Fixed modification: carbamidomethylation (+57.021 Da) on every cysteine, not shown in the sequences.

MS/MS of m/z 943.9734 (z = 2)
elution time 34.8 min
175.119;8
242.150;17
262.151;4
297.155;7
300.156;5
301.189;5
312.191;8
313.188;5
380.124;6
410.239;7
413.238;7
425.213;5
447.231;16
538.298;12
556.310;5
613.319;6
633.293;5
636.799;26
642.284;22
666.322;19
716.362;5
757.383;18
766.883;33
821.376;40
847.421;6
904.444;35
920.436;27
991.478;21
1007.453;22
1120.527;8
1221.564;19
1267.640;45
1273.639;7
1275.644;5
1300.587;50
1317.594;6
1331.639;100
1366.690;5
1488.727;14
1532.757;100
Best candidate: LQAGSVPNLSGPTGTNM[Oxidation]AR [0.90]
Theoretical neutral mass: 1885.9316 Da; Precursor mass error: +0.3 ppm; Cleavages seen: 5 of 18; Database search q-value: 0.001; Protein match: Slr1908 protein (slr1908, P73103); Taxon: Synechocystis sp.; Stretches of unproven order: L1-Q2, G4-V6, P7-L9, S10-A18
Peaks accounted for: y1 at 175.12; b2 at 242.15; b3 at 313.19; b6-H2O at 538.30; b6 at 556.31; y13²⁺ at 666.32; y10 at 1007.45; y13-CH4SO at 1267.64; y13 at 1331.64

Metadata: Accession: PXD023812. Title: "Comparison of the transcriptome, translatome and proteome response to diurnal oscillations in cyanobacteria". The analysed material came from Synechocystis sp. PCC 6803 substr. GT-I. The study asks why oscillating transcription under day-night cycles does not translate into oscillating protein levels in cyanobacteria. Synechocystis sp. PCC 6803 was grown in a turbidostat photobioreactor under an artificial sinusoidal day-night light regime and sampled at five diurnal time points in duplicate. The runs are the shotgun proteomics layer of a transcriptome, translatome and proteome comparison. Proteolytic enzyme: trypsin. The mass spectrometer used was Q Exactive HF, with HCD as the fragmentation method.